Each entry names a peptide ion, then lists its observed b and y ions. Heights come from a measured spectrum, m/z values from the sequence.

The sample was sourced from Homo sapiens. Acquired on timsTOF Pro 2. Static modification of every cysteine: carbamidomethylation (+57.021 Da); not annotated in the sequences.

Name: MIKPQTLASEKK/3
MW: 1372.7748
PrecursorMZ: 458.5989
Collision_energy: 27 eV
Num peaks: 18
275.208 3 y2
281.663 27 y5++
373.227 19 b3
404.250 6 y3
452.759 11 y8++
470.280 6 b4
491.282 24 y4
501.285 53 y9++
550.294 13 b10++
562.320 100 y5
565.332 17 y10++
598.338 7 b5
621.874 6 y11++
675.404 25 y6
699.386 15 b6
776.451 41 y7
904.510 21 y8
1001.563 31 y9

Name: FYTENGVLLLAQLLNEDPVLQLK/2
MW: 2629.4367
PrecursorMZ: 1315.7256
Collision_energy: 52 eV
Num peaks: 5
501.340 29 y4
697.461 26 y6
941.530 100 y8
1055.573 62 y9
1349.710 24 b12

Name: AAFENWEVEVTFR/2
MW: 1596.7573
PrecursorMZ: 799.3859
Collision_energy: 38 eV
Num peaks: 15
290.150 45 b3
322.187 72 y2
419.193 21 b4
423.235 76 y3
522.303 21 y4
533.235 43 b5
651.346 53 y5
719.315 55 b6
750.414 22 y6
848.357 31 b7
879.457 100 y7
1065.536 10 y8
1179.579 62 y9
1308.622 9 y10
1455.690 9 y11

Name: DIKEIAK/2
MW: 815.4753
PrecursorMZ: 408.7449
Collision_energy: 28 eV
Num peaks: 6
331.234 26 y3
460.277 30 y4
486.256 100 b4
588.372 10 y5
599.340 24 b5
701.456 62 y6

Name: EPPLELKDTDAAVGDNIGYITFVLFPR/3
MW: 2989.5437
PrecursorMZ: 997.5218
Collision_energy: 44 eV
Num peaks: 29
272.172 44 y2
419.240 16 y3
437.239 17 b4
532.324 30 y4
566.282 84 b5
605.304 33 b11++
631.393 100 y5
640.822 29 b12++
679.366 16 b6
776.380 76 b15++
778.461 49 y6
833.402 33 b16++
879.509 97 y7
889.944 39 b17++
918.455 77 b18++
922.488 66 b8
984.515 79 y18++
992.593 59 y8
999.986 14 b19++
1056.528 41 b20++
1155.656 56 y9
1212.678 56 y10
1280.637 16 b12
1325.762 16 y11
1360.197 14 b25++
1379.705 14 b13
1436.727 31 b14
1439.805 16 y12
1611.853 17 y14

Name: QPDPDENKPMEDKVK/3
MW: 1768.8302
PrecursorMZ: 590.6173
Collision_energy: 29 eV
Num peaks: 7
341.146 43 b3
438.198 29 b4
544.792 100 y9++
666.827 47 y11++
715.353 21 y12++
772.867 66 y13++
846.439 19 y7

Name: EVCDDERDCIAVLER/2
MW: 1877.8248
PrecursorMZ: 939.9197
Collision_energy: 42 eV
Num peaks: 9
304.162 57 y2
417.246 100 y3
516.314 17 y4
587.351 38 y5
700.435 89 y6
860.466 16 y7
1019.373 49 b8
1292.488 33 b10
1363.525 17 b11

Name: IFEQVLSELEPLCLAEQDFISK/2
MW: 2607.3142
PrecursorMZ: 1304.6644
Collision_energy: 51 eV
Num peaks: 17
347.229 18 y3
518.261 65 b4
609.324 27 y5
617.329 57 b5
730.413 100 b6
737.383 42 y6
817.445 56 b7
866.425 34 y7
937.463 27 y8
946.488 14 b8
1059.572 44 b9
1188.615 100 b10
1210.577 31 y10
1398.751 94 b12
1420.714 32 y12
1549.757 55 y13
1662.841 13 y14

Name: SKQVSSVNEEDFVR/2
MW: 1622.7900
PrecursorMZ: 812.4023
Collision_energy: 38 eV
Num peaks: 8
421.256 34 y3
443.261 26 b4
665.325 72 y5
1007.479 33 y8
1094.511 28 y9
1181.543 100 y10
1280.612 45 y11
1408.670 27 y12

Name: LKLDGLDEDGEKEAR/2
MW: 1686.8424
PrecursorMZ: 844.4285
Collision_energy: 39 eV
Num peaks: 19
246.156 86 y2
355.270 33 b3
375.199 17 y3
470.297 86 b4
527.319 100 b5
640.403 14 b6
689.358 14 y6
755.430 34 b7
804.385 34 y7
884.472 34 b8
933.427 14 y8
999.499 94 b9
1048.454 61 y9
1161.538 99 y10
1185.563 66 b11
1218.560 14 y11
1313.658 39 b12
1333.587 31 y12
1446.671 14 y13